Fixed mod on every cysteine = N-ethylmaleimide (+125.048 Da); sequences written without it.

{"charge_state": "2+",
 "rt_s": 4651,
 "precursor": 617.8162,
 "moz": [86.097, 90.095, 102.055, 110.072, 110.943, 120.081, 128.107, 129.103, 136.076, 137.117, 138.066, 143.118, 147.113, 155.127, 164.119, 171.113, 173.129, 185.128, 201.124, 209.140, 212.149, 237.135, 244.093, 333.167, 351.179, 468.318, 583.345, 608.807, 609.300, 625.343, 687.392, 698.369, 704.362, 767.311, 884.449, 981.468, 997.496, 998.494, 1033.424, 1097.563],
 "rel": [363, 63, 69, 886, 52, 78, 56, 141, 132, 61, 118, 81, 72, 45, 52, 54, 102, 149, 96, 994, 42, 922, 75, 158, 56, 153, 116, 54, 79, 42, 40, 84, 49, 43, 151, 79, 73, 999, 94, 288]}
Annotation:
- 185.128: y1
- 468.318: y4
- 583.345: y5
- 698.369: y6
- 884.449: y7
- 998.494: y8
- 1097.563: y9
- 237.135: b2
- 351.179: b3
- 767.311: b6
- 981.468: y8-17
- 333.167: b3-18
- 209.140: a2
- 608.807: parent-18(2+)
- 609.300: parent-17(2+)
- 86.097: imm L/I
- 110.072: imm H
Call: HVNWDDVLAR(+10) - 0.99
Modifications: a heavy SILAC label on R10
Formula: C48[13C]6H81N13[15N]4O16
Theoretical neutral mass: 1233.6130 Da
Mass error: +3.9 ppm
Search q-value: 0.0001
Source protein: Ribosomal protein S6 kinase (S6k, P91656)
Residues: 340-349
Species: Drosophila melanogaster

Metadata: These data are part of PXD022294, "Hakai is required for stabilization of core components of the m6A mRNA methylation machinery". In terms of species, the sample is from Drosophila melanogaster. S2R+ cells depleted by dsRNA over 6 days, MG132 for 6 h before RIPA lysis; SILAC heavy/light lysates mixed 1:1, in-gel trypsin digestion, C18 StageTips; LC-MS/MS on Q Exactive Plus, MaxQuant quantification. Experimental condition: strain: S2R+; material: cells; silac mix: Hakai knockdown (heavy) vs lacZ control knockdown (light), forward. Proteins were subjected to digestion with trypsin. Recorded with HCD fragmentation (instrument: Q Exactive Plus).